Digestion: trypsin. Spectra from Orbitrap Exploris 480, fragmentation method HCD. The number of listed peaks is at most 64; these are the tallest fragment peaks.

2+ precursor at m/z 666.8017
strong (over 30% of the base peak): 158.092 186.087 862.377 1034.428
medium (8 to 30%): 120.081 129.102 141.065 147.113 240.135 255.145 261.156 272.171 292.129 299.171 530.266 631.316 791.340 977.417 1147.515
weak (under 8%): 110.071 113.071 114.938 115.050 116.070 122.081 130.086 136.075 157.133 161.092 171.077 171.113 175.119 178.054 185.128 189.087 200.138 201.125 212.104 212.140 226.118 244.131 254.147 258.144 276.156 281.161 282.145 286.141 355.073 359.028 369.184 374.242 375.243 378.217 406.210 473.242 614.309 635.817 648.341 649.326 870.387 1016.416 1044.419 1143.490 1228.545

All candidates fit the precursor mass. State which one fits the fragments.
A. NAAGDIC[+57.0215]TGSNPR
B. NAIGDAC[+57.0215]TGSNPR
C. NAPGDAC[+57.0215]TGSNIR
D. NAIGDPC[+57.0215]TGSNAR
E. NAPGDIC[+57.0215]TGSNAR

The peptide is NAIGDAC[+57.0215]TGSNPR (B). Matched b and y ion counts: 8 for A, 12 for B, 3 for C, 7 for D and 3 for E.

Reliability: near certain, 99%
Peaks accounted for: y1 (175.119), y2 (272.171), y4 (473.242), y5 (530.266), y6 (631.316), y7 (791.340), y8 (862.377), y9 (977.417), y10 (1034.428), y11 (1147.515), b2 (186.087), b3 (299.171), y2-NH3 (255.145), y3-NH3 (369.184), y10-H2O (1016.416), b3-H2O (281.161), b3-NH3 (282.145), b11-NH3 (1044.419), a2 (158.092), int AI-CO (157.133), int IG (171.113), int AI (185.128), int NP (212.104), int IGD (286.141)